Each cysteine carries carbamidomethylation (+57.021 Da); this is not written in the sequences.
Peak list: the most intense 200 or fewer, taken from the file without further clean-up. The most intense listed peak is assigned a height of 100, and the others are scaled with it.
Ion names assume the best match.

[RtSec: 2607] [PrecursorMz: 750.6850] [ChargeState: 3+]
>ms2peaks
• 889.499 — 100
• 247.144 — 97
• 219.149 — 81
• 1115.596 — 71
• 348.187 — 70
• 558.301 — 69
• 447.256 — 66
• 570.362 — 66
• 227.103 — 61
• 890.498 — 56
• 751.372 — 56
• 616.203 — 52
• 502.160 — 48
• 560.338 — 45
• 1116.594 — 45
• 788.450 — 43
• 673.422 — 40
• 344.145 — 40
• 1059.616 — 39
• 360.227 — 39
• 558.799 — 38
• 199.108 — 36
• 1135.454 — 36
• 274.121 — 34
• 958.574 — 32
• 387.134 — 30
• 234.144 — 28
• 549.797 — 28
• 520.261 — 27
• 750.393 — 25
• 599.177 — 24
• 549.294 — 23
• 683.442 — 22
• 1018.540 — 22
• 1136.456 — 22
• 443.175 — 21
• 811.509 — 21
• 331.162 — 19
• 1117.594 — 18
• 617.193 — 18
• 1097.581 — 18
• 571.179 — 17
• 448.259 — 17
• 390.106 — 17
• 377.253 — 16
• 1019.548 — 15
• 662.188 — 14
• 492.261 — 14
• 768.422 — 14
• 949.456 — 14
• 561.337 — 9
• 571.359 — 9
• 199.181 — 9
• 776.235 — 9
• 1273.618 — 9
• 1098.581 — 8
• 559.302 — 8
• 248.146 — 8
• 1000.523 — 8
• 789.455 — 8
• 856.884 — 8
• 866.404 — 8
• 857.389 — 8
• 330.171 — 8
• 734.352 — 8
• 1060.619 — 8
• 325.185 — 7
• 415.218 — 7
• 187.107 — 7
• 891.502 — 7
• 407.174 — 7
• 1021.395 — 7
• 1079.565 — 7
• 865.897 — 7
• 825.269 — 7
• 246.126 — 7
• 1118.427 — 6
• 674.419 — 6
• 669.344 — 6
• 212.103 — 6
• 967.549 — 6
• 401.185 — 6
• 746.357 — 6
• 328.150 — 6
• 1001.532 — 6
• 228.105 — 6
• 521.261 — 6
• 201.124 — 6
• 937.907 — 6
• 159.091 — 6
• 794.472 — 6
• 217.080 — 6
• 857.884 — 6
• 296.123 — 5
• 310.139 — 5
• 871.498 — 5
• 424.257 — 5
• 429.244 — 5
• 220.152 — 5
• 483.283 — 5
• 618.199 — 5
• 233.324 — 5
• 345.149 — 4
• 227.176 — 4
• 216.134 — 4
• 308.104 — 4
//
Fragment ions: 234.144 -> y2+, 348.187 -> y3+, 447.256 -> y4+, 560.338 -> y5+, 673.422 -> y6+, 788.450 -> y7+, 889.499 -> y8+, 1018.540 -> y9+, 1115.596 -> y10+, 558.301 -> y10++, 865.897 -> y15++, 247.144 -> b2+, 360.227 -> b3+, 520.261 -> b4+, 746.357 -> b6+, 1135.454 -> b9+, 216.134 -> y2-H2O+, 331.162 -> y3-NH3+, 429.244 -> y4-H2O+, 1000.523 -> y9-H2O+, 1097.581 -> y10-H2O+, 549.294 -> y10-H2O++, 856.884 -> y15-H2O++, 1118.427 -> b9-NH3+, 219.149 -> a2+, 492.261 -> a4+, 199.108 -> int PE-CO, 199.181 -> int LL-CO, 212.103 -> int NP, 217.080 -> int TD, 227.103 -> int PE, 227.176 -> int LL, 246.126 -> int LC-CO, 274.121 -> int LC, 310.139 -> int PET-H2O, 328.150 -> int PET, 387.134 -> int CPE, 390.106 -> int CDN, 443.175 -> int PETD, 502.160 -> int PECD, 616.203 -> int PECDN, 669.344 -> int PETDLL, 220.152 -> a2+ isotope, 228.105 -> int PE isotope, 248.146 -> b2+ isotope, 448.259 -> y4+ isotope, 521.261 -> b4+ isotope, 549.797 -> y10-H2O++ isotope, 558.799 -> y10++ isotope, 559.302 -> y10++ 2nd isotope, 561.337 -> y5+ isotope, 674.419 -> y6+ isotope, 789.455 -> y7+ isotope, 857.389 -> y15-H2O++ isotope, 857.884 -> y15-H2O++ 2nd isotope, 866.404 -> y15++ isotope, 890.498 -> y8+ isotope, 891.502 -> y8+ 2nd isotope, 1001.532 -> y9-H2O+ isotope, 1019.548 -> y9+ isotope, 1098.581 -> y10-H2O+ isotope, 1116.594 -> y10+ isotope, 1117.594 -> y10+ 2nd isotope, 1136.456 -> b9+ isotope
Suggested sequence: FVLCPECDNPETDLLVNSK (firm)
Modifications: only the fixed ones | Theoretical neutral mass: 2249.0344 Da | Precursor error: -0.6 ppm | Explained intensity: 74% | Backbone bonds with an ion: 13 of 18 | Protein match: Eukaryotic translation initiation factor 5 (NEZAVI_LOCUS10206, A0A9P0HFR4) | Neutral mass: 2249.033 Da

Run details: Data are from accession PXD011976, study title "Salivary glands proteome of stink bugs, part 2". Sample origin: Nezara viridula. Salivary gland proteomes of two phytophagous stink bugs, the invasive brown marmorated stink bug and the native southern green stink bug, were characterised by LC-MS/MS to compare salivary protein functions relevant to plant-insect interactions. This part of the dataset holds the southern green stink bug sample. The sample: material: salivary glands; sex and stage: mature female; extract: soluble protein extract, trypsin digest. The peptides come from proteins digested with trypsin. Mass spectrometer used: Q Exactive Plus.